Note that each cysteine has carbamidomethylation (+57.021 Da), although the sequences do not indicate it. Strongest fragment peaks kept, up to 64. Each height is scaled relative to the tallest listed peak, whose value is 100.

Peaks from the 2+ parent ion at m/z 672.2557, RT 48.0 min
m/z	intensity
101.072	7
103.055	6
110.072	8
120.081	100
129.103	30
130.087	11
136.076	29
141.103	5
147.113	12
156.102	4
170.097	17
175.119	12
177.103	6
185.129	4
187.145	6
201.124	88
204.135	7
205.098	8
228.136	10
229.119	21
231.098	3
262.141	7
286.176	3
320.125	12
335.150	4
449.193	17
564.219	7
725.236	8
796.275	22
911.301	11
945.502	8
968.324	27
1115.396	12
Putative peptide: DIFGDACDN[Deamidated]CR (25%)
Interpreted peaks: 120.081 [immonium F], 175.119 [y1], 177.103 [int(FG-CO)], 201.124 [a2], 205.098 [int(FG)], 229.119 [b2], 320.125 [int(FGD)], 335.150 [y2], 725.236 [y5], 796.275 [y6], 911.301 [y7], 968.324 [y8], 1115.396 [y9]

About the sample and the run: The sample was sourced from Equus caballus. Sample conditions: material: synovial fluid; extract: ProteoMiner depleted. Enzymatic digestion was performed using trypsin. Recorded on Q Exactive.